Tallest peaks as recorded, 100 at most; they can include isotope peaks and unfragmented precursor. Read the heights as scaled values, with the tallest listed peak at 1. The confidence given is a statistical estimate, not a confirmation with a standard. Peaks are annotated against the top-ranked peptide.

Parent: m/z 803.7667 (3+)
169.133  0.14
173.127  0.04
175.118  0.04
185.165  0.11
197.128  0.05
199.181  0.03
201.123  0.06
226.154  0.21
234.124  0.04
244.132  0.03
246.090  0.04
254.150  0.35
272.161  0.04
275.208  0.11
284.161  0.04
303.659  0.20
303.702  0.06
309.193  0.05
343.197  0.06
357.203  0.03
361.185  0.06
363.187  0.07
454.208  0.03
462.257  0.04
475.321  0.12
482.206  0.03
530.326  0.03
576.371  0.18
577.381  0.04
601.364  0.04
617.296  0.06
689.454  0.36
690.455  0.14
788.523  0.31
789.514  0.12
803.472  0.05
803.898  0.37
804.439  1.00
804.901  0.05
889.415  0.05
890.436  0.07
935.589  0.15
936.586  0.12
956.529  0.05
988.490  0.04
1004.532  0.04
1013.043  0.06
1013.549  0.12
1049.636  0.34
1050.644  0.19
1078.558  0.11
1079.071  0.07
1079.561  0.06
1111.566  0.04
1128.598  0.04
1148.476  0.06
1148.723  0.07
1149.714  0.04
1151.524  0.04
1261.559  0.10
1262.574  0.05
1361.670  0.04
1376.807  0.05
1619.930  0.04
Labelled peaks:
y2 +KK	275.208
y4 +SL	475.321
y5 +T	576.371
y6 +L	689.454
y7 +V	788.523
y8 +F	935.589
y9 +N	1049.636
y12 +DLV	1376.807
y14 +DK	1619.930
y17^2 +NYQ	1013.043
b3 +GPV	254.150
y17-17^2	1004.532
b5-17	482.206
a3	226.154
PV-28 internal	169.133
SL-28 internal	173.127
PV internal	197.128
SL internal	201.123
MN internal	246.090
VNF internal	361.185
y6 13C	690.455
y8 13C	936.586
y17^2 13C	1013.549
y9 13C	1050.644
Rank 1: GPVMNYQDKDLVNFVLTSLKK 99%
Formula: C109H177N27O32S | Share of listed intensity explained: 49% | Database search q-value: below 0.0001 | Organism: Streptococcus mutans | Order taken from the database: G1-V3, N5-Q7, D8-K9, D10-V12, S18-L19

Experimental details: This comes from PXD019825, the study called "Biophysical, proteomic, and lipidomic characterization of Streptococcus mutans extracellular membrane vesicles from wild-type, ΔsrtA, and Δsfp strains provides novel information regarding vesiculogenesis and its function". Species of origin: Streptococcus mutans serotype C. Proteins were cut into peptides with trypsin. Measured on Q Exactive HF.